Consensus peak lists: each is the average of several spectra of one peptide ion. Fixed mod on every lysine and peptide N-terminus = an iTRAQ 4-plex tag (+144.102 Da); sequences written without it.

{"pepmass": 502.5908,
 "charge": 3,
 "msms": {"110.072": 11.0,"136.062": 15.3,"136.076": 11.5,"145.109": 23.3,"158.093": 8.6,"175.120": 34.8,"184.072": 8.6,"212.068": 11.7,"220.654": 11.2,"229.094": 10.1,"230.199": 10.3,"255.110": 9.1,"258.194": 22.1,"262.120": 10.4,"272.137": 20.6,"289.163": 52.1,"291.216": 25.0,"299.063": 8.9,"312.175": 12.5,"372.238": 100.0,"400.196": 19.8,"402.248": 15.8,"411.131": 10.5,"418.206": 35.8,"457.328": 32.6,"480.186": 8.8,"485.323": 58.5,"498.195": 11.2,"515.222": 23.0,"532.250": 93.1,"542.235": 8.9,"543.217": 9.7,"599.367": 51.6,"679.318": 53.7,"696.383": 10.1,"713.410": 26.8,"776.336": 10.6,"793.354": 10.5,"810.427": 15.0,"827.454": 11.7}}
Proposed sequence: LNLNNNFNENR
Confidence: 99%
Modified residues: only the fixed ones | Chemical formula: C60[13C]3H100N21[15N]O21 | Theoretical neutral mass: 1504.7504 Da
Peak labels: cleaved tag = 145.109, y1-NH3 = 158.093, y1 = 175.120, internal NN = 229.094, a1 = 230.199, b1 = 258.194, internal NF = 262.120, y2-NH3 = 272.137, y2 = 289.163, b2 = 372.238, y3-H2O = 400.196, y3 = 418.206, a3 = 457.328, b3 = 485.323, y4-NH3 = 515.222, y4 = 532.250, b4 = 599.367, y5 = 679.318, b5-NH3 = 696.383, b5 = 713.410, y6-NH3 = 776.336, b6-NH3 = 810.427, b6 = 827.454

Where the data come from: The sample comes from Plasmodium falciparum. The fragments were produced by HCD.